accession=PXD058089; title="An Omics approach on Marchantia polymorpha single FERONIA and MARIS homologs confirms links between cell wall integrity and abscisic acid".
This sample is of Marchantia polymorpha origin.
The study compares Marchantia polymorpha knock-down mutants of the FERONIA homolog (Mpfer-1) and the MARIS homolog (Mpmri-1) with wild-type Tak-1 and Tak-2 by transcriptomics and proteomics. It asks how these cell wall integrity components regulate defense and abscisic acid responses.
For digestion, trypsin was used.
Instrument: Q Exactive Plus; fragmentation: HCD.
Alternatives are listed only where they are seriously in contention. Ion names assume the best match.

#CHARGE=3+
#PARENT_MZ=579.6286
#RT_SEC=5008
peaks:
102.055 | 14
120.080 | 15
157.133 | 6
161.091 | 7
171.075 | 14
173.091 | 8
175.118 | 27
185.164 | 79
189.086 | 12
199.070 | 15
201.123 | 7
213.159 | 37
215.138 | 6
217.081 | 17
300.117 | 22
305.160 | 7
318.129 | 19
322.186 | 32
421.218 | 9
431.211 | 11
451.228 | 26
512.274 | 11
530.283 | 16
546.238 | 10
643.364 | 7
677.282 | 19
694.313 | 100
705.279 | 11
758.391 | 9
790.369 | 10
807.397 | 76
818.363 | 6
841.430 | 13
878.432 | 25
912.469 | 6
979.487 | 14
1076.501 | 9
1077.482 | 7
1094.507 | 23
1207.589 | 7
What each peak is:
175.12 → y1 +R
322.19 → y2 +F
451.23 → y3 +E
694.31 → y5 +NE
807.40 → y6 +L
878.43 → y7 +A
979.49 → y8 +T
1094.51 → y9 +D
1207.59 → y10 +I
213.16 → b2 +IV
530.28 → b5 +TSE
643.36 → b6 +I
758.39 → b7 +D
305.16 → y2-17
677.28 → y5-17
790.37 → y6-17
431.21 → y7-17^2
1076.50 → y9-18
1077.48 → y9-17
512.27 → b5-18
841.43 → b8-18
912.47 → b9-18
185.16 → a2
161.09 → internal-TS-28
171.08 → internal-TS-18
173.09 → internal-TA
189.09 → internal-TS
199.07 → internal-SE-18
201.12 → internal-VT
217.08 → internal-SE
300.12 → internal-TSE-18
318.13 → internal-TSE
102.06 → E immonium
120.08 → F immonium
Putative peptide: IVTSEIDTALNEEFR
Conf.: 99%
Modifications: none | Molecular formula: C75H121N19O28 | Intensity explained: 94% | Cleavages seen: 10 of 14 | Observed mass: 1735.864 Da | Order taken from the database: I1-V2, T3-E5, N11-E12